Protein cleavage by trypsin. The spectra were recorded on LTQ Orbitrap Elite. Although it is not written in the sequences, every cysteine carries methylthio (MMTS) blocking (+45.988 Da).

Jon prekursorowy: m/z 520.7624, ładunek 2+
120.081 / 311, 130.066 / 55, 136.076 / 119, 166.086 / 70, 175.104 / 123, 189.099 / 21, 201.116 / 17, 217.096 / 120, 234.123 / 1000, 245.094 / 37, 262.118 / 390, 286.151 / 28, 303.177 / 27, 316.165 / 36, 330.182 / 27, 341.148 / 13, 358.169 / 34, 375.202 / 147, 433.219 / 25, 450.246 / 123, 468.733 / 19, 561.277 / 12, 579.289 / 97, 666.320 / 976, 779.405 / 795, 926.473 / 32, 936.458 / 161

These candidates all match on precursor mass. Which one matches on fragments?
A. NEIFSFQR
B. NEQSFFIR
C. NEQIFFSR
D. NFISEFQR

D
Matched fragment ions of the b and y series: 3 for A, 1 for B, 1 for C and 8 for D.

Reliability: 0.99
What each peak is: 120.08: imm F; 234.12: a2; 245.09: b2-NH3; 262.12: b2; 286.15: y2-NH3; 303.18: y2; 375.20: b3; 433.22: y3-NH3; 450.25: y3; 561.28: y4-H2O; 579.29: y4; 666.32: y5; 779.41: y6; 926.47: y7